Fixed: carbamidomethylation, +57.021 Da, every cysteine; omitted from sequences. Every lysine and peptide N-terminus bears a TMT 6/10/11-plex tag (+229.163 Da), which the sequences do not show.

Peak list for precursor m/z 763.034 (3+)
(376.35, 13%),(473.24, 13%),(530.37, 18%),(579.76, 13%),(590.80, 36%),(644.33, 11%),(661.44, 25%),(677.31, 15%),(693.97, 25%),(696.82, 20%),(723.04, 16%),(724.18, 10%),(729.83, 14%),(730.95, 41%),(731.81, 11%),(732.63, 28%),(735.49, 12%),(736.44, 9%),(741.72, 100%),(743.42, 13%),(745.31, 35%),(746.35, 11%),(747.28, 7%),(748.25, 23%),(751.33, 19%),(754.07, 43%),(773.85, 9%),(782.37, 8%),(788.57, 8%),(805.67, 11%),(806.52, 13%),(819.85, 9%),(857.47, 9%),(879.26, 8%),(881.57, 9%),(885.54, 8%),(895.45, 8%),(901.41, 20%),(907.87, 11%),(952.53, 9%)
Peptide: PYCNHPCYAAM[+15.9949]FGPK [secure, 99%]
Bonds covered: 10 of 14; Measured neutral mass: 2286.080 Da; Residues the ladder does not order: P1-C3, N4-H5, P6-C7
Identified fragments: {"732.63": "b10²⁺", "661.44": "b8²⁺", "693.97": "y10²⁺", "901.41": "b5", "696.82": "b9²⁺", "530.37": "y3", "677.31": "y4", "579.76": "b7²⁺", "473.24": "y2", "376.35": "y1", "907.87": "b13²⁺", "819.85": "y12²⁺", "895.45": "y6", "879.26": "b12²⁺"}

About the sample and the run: Source organism: Homo sapiens. Digestion protease: trypsin. Spectra from Orbitrap Fusion, fragmentation method CID. Fragment m/z values are accurate only to about 0.5.